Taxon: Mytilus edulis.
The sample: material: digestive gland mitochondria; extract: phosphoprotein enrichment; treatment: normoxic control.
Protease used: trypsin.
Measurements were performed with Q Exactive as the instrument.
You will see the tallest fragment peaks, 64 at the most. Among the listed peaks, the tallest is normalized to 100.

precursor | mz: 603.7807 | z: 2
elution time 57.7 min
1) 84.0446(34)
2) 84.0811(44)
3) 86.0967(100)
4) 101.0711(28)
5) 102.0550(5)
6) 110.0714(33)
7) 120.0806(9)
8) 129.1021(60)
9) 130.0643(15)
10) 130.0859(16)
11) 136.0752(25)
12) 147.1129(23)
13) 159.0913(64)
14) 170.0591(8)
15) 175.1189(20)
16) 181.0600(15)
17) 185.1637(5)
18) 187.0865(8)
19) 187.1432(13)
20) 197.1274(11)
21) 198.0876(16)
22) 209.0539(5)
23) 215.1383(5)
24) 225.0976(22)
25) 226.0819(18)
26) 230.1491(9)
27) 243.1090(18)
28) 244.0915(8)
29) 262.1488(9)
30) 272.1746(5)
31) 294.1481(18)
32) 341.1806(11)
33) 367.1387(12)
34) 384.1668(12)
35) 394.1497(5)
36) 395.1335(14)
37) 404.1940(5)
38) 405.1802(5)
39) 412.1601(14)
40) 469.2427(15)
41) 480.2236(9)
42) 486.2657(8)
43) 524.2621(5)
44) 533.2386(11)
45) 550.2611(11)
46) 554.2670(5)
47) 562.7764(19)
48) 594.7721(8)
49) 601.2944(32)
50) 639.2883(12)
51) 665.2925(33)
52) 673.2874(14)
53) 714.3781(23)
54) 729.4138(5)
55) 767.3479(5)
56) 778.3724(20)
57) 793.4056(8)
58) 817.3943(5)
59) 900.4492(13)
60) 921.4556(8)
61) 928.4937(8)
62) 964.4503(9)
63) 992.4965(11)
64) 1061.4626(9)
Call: QNWLDQQM[+15.9949]K (prob. 0.99)
Chemical formula: C51H79N15O17S
Calculated mass: 1205.5499 Da
Mass error: -2.5 ppm
Share of listed intensity explained: 64%
Taxon: Mytilus edulis
Neutral mass: 1205.547 Da
Residues whose order the peaks leave open: Q1-N2
Ions assigned:
L/I immonium: 86.0967
W immonium: 159.0913
y1-H2O: 129.1021
K-NH3 immonium: 84.0811
Q-NH3 immonium: 84.0446
y5: 665.2925
y5-CH4SO: 601.2944
a1: 101.0711
y1: 147.1129
y6-CH4SO: 714.3781
b2-H2O: 225.0976
y6: 778.3724
b2: 243.1090
b2-NH3: 226.0819
y2: 294.1481
y1-NH3: 130.0859
b3-NH3: 412.1601
b5-H2O: 639.2883
y4-NH3: 533.2386
y4: 550.2611
y2-CH4SO: 230.1491
y7: 964.4503
y8-NH3: 1061.4626
y4-CH4SO: 486.2657
precursor-H2O 2+: 594.7721
int(DQ): 244.0915
y3-NH3: 405.1802
b4-H2O: 524.2621
b6-H2O: 767.3479
y3-H2O: 404.1940